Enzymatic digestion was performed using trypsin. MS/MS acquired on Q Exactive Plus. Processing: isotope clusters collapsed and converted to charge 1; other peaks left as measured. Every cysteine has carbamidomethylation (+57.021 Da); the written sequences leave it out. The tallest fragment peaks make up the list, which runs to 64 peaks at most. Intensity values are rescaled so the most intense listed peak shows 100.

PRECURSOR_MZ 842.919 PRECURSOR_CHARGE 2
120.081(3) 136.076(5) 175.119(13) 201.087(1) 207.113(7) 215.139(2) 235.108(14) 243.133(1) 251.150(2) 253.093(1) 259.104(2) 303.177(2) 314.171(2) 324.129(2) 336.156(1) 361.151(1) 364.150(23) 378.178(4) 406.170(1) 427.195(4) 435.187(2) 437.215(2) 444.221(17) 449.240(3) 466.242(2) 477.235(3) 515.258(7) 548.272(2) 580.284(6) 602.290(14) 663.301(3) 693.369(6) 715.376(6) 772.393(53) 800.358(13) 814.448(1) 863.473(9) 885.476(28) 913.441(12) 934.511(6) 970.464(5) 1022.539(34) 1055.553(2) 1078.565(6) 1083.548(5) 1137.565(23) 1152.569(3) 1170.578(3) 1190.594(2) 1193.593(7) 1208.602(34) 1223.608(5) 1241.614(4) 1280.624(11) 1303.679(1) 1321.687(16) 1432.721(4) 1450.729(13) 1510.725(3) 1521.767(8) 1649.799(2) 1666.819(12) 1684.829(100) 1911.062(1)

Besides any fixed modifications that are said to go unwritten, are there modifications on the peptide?
None.

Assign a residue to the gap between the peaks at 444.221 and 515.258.
That is a gap of 71.037, so it matches alanine (A) (residue mass 71.037).

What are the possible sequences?
  YAEIADHLGLSAPGDR: 0.99

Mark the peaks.
136.08 is Y immonium; 175.12 is y1; 201.09 is internal-AE; 207.11 is a2; 215.14 is internal-EI-28; 235.11 is b2; 243.13 is internal-EI; 251.15 is internal-HL; 253.09 is internal-DH; 314.17 is internal-AEI; 324.13 is internal-ADH; 336.16 is a3; 364.15 is b3; 427.20 is y4-17; 437.22 is internal-IADH; 444.22 is y4; 449.24 is a4; 477.24 is b4; 515.26 is y5; 548.27 is b5; 602.29 is y6; 663.30 is b6; 715.38 is y7; 772.39 is y8; 800.36 is b7; 885.48 is y9; 913.44 is b8; 970.46 is b9; 1022.54 is y10; 1055.55 is a10; 1083.55 is b10; 1137.57 is y11; 1152.57 is b11-18; 1170.58 is b11; 1190.59 is y12-18; 1208.60 is y12; 1223.61 is b12-18; 1241.61 is b12; 1303.68 is y13-18; 1321.69 is y13; 1432.72 is y14-18; 1450.73 is y14; 1510.73 is b15; 1521.77 is y15; 1684.83 is prec